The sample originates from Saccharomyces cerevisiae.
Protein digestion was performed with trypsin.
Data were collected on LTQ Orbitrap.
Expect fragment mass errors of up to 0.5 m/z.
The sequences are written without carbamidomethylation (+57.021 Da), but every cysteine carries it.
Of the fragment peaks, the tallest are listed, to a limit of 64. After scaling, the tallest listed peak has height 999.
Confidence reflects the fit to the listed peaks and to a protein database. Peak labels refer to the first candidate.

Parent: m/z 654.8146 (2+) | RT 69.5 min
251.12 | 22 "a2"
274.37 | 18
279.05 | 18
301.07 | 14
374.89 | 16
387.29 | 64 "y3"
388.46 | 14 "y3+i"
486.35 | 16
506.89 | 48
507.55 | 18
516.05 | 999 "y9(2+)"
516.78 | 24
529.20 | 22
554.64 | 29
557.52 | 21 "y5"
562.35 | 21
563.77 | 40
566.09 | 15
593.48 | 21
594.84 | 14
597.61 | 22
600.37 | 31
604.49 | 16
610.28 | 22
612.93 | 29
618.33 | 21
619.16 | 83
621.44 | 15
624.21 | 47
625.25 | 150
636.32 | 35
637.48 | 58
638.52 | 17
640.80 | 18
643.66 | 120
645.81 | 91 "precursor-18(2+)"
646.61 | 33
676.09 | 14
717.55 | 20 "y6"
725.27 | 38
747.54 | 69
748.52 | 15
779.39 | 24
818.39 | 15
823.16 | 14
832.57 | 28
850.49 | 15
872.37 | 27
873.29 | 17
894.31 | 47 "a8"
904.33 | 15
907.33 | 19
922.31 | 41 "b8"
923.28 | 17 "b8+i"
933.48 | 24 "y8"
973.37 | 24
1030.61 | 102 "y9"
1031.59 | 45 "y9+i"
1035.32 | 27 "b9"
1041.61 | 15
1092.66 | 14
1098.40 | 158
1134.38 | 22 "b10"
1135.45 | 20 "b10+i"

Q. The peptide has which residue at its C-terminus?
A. That is arginine (R).

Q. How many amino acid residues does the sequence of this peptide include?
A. Residues: 11.

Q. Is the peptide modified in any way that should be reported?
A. No, there is none to report.

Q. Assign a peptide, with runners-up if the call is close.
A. DYPDTCAVIVR
Conf.: 99%
Competing matches: n/a